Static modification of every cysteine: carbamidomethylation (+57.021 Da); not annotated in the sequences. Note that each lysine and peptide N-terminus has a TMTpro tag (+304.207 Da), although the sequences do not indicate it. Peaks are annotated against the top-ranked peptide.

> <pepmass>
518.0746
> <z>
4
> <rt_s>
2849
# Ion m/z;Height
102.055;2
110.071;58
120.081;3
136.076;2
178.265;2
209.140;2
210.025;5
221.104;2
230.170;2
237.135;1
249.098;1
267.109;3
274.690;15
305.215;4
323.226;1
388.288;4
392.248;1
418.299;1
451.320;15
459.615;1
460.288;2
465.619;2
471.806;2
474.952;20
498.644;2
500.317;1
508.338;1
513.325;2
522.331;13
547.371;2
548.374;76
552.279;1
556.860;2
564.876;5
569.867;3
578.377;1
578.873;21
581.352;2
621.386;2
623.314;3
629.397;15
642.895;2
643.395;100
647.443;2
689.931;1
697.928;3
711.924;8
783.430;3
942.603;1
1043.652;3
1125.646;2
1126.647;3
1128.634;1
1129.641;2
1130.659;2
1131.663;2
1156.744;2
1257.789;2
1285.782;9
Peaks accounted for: 451.320 is y1+ +K, 548.374 is y2+ +P, 274.690 is y2++, 647.443 is y3+ +V, 418.299 is b1+ +I, 942.603 is b6+, 471.806 is b6++, 1043.652 is b7+ +T, 522.331 is b7++, 1156.744 is b8+ +L, 578.873 is b8++, 1285.782 is b9+ +E, 643.395 is b9++, 711.924 is b10++ +H, 474.952 is b10+++, 513.325 is b7-H2O++, 569.867 is b8-H2O++, 1257.789 is a9+, 209.140 is int. HV-CO, 237.135 is int. HV, 249.098 is int. EH-H2O, 267.109 is int. EH, 102.055 is immonium E, 110.071 is immonium H, 305.215 is cleaved tag
Best match: IRPTAVTLEHVPK
Assignment confidence: 99%
Could also be: -
Monoisotopic mass: 2068.2654 Da | Mass error: +1.9 ppm | Bonds covered: 8 of 12 | Measured neutral mass: 2068.269 Da

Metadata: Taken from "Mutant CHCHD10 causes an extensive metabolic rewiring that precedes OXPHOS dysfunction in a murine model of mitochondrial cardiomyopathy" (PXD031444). Species of origin: Mus musculus. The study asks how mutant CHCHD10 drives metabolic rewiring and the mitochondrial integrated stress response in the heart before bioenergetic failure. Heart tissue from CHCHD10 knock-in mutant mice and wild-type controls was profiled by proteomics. Conditions of this sample: material: heart. Proteins were subjected to digestion with trypsin. The spectra come from Orbitrap Fusion Lumos, and fragmentation was by HCD.